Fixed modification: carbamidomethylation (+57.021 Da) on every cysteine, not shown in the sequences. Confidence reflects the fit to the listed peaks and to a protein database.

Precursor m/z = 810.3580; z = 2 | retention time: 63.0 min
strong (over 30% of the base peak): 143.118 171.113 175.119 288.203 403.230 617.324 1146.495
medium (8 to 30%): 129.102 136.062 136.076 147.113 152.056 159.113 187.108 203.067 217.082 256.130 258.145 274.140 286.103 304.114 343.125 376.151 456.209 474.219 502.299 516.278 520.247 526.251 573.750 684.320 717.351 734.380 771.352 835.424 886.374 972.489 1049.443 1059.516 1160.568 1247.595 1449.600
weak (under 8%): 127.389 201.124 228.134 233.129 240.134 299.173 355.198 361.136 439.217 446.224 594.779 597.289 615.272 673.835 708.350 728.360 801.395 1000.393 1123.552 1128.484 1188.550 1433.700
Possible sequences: {"GLSDTPYDSSASYEK": "99%"}
Monoisotopic mass: 1618.6999 Da | Matched intensity: 51% | Bond coverage: 11 of 14 | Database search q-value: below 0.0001 | Source protein: DNA-binding protein Ikaros (IKZF1, Q13422) | Protein positions: 287-301 | Species: Homo sapiens | Precursor neutral mass: 1618.701 Da
Identified fragments:
y1-H2O	129.102
imm Y	136.076
a2	143.118
y1	147.113
b2	171.113
internal LS	201.124
internal SD	203.067
internal DT	217.082
b3-H2O	240.134
b3	258.145
internal SDT-H2O	286.103
internal SDT	304.114
internal DSSA	361.136
internal PYD	376.151
y3	439.217
a5	446.224
b5-H2O	456.209
b5	474.219
y4	526.251
y10^2+	573.750
y5	597.289
y11-H2O^2+	615.272
y6	684.320
y7	771.352
y8	886.374
y9	1049.443
y10-H2O	1128.484
y10	1146.495
y13	1449.600

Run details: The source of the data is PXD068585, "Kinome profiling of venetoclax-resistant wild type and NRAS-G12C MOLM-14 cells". The analysed material came from Homo sapiens. Experimental condition: strain: MOLM-14; material: cells; genotype: NRAS G12C; extract: multiplexed kinase inhibitor bead enrichment. Protein digestion was performed with trypsin. Acquisition: HCD on Q Exactive HF.